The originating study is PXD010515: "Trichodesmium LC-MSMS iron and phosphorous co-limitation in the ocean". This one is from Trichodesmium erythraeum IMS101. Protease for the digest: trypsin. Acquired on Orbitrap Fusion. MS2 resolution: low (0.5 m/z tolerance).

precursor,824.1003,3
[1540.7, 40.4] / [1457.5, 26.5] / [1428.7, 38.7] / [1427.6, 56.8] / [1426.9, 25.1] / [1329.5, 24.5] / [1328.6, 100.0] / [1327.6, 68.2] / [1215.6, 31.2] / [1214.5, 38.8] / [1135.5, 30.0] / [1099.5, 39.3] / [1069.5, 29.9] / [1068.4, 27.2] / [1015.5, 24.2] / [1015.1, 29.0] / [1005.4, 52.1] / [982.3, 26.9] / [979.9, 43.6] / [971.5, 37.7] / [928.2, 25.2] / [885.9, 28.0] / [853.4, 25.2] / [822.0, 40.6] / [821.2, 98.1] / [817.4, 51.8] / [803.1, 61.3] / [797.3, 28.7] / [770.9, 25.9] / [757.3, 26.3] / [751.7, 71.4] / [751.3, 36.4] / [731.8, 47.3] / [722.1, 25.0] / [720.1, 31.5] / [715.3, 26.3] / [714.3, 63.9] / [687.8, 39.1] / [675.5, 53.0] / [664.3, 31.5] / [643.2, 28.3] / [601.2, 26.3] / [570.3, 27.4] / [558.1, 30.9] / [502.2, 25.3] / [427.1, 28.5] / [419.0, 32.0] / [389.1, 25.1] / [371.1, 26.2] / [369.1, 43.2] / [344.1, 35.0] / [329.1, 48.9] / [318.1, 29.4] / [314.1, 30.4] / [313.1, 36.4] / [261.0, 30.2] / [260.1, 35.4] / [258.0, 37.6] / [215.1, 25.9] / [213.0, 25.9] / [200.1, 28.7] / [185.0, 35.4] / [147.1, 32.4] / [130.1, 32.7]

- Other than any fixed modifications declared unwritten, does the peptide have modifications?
  Nope.

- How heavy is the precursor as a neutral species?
  The value is 2469.279 Da, the product of (m/z − 1.00728) and 3.

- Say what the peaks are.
  147.1: y1
185.0: b2
260.1: y2
313.1: b3
371.1: y3-H2O
389.1: y3
502.2: y4
570.3: b6
664.3: y11++
714.3: y6
715.3: y6 isotope
720.1: y19+++
770.9: y13++
821.2: y14++
853.4: y7-NH3
885.9: y15++
971.5: y8
979.9: y17++
1015.1: y18++
1099.5: y9
1214.5: y10
1215.6: y10 isotope
1327.6: y11

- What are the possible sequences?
  IAQEAGMETLVLDQTRPDIELK 99%

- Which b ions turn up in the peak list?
  b2, b3 and b6.

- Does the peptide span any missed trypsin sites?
  No site was missed.